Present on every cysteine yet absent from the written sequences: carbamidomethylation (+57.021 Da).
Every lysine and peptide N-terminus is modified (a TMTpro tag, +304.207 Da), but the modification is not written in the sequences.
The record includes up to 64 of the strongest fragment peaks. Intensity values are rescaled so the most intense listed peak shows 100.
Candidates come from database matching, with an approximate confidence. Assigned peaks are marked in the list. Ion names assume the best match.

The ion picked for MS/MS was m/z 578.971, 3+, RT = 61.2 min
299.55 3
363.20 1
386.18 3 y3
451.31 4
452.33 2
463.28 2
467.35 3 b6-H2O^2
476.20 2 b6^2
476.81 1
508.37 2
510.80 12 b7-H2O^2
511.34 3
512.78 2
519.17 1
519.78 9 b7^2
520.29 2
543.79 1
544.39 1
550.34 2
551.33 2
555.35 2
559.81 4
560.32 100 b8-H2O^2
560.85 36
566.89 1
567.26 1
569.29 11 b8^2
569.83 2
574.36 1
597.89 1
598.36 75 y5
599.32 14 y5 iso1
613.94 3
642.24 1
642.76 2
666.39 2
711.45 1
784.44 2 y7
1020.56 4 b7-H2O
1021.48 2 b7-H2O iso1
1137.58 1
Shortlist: {"TAPFTESVPDPNR": "high, 85%"}
Modified residues: only the fixed ones
Molecular formula: C70[13C]7H120N18[15N]2O25
Share of listed intensity explained: 72%
Bond coverage: 4 of 12
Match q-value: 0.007
Protein: Homogentisate 1,2-dioxygenase (hmgA, A0A291Q4I3)
Species: Streptomyces formicae
Precursor neutral mass: 1733.891 Da

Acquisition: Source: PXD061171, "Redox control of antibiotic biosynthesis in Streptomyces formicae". The analysed material came from Streptomyces formicae. The digesting enzyme was trypsin. The measurements used Orbitrap Eclipse as the mass spectrometer and CID for fragmentation. Expect fragment mass errors of up to 0.5 m/z.